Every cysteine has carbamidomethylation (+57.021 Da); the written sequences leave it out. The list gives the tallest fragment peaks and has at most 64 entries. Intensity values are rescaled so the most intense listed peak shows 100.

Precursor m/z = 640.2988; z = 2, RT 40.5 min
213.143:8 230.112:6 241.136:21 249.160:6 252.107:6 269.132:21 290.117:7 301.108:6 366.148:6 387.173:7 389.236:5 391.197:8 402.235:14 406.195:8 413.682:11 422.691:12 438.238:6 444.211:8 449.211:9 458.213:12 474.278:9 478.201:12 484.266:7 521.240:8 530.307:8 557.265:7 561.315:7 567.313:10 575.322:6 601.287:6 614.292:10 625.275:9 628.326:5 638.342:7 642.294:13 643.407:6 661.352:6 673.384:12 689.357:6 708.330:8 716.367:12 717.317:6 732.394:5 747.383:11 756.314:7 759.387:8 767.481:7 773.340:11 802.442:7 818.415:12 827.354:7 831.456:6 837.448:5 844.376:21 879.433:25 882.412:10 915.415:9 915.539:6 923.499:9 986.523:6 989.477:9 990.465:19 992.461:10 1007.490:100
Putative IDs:
1) QASHAFMAAAGAF (prob. 50%)
2) none of these (prob. 50%)
Explained peaks: 844.376 is b8+, 642.294 is b6+, 458.213 is b9++, 478.201 is b5-NH3+, 422.691 is b8++, 773.340 is b7+, 915.415 is b9+, 625.275 is b6-NH3+, 827.354 is b8-NH3+, 756.314 is b7-NH3+, 387.173 is b7++

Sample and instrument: Organism: Arabidopsis thaliana. Sample details: extract: IgG bead affinity purification, in-gel tryptic digest. Proteins were subjected to digestion with trypsin. The instrument used was maXis.